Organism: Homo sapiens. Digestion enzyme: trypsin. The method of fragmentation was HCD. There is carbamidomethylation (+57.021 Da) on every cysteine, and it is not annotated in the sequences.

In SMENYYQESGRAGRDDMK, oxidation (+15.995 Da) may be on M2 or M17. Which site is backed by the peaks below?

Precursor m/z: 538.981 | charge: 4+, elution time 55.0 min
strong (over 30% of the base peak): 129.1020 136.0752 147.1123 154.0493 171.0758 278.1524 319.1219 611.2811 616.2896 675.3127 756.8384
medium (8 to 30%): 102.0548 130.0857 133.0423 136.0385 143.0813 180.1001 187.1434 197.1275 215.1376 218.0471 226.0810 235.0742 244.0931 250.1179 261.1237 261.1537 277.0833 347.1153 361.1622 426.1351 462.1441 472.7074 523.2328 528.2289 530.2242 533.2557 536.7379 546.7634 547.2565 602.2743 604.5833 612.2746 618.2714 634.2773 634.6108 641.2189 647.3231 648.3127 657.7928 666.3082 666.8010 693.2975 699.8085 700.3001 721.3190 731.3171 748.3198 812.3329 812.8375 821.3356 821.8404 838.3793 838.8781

With the modification on M2 there is a fit to y2 at 278.1524, y12(2+) at 675.3127 and y13(2+) at 756.8384; with it on M17 there is not. The modification is located at M2, i.e. SM(ox)ENYYQESGRAGRDDMK.

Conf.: 99%
Peak assignments: 102.0548 imm. E, 129.1020 y1-18, 130.0857 y1-17, 136.0752 imm. Y, 147.1123 y1, 171.0758 b2-64, 226.0810 internal EN-18, 235.0742 b2, 244.0931 internal EN, 261.1237 y2-17, 277.0833 internal M(ox)E, 278.1524 y2, 361.1622 y6(2+), 546.7634 y10(2+), 602.2743 y11-18(2+), 611.2811 y11(2+), 641.2189 b5, 666.3082 y12-18(2+), 666.8010 y12-17(2+), 675.3127 y12(2+), 721.3190 y6, 748.3198 y13-17(2+), 756.8384 y13(2+), 838.3793 y14(2+), 838.8781 y14(2+) M+1